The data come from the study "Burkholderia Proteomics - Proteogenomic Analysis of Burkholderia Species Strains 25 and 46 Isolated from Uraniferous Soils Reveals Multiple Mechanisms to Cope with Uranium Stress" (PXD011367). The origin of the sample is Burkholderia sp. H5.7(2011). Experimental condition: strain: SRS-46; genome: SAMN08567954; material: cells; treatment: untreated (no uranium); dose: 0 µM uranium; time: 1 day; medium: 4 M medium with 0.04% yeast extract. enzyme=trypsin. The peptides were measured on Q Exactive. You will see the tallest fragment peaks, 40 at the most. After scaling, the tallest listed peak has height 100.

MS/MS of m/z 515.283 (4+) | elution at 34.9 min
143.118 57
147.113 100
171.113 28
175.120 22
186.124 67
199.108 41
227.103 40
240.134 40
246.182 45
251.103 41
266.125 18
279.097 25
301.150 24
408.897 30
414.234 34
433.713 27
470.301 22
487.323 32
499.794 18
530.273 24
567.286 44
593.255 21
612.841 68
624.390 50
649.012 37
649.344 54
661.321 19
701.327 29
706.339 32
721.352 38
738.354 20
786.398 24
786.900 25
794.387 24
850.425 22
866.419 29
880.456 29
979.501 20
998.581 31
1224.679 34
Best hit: LGKDYEKPEFNIHQIVK
Reliability: 50%
Other candidates: LGKDYEKPEFNLHQIVK, probability 50%
Leucine and isoleucine cannot be told apart here.
Peak annotations, assuming the first:
143.118 57 a2
147.113 100 y1
171.113 28 b2
175.120 22 ?
186.124 67 internal GK
199.108 41 b4-17^2+
227.103 40 internal PE
240.134 40 ?
246.182 45 y2
251.103 41 internal DY-28
266.125 18 internal HQ
279.097 25 internal DY
301.150 24 internal GKD
408.897 30 y10^3+
414.234 34 b4
433.713 27 ?
470.301 22 y4-17
487.323 32 y4
499.794 18 y8^2+
530.273 24 ?
567.286 44 b14^3+
593.255 21 ?
612.841 68 y10^2+
624.390 50 y5
649.012 37 y16^3+
649.344 54 y16^3+ 13C
661.321 19 b11^2+
701.327 29 ?
706.339 32 b6
721.352 38 ?
738.354 20 internal PEFNIH
786.398 24 b13^2+
786.900 25 b13^2+ 13C
794.387 24 ?
850.425 22 b14^2+
866.419 29 ?
880.456 29 y14^2+
979.501 20 ?
998.581 31 y8
1224.679 34 y10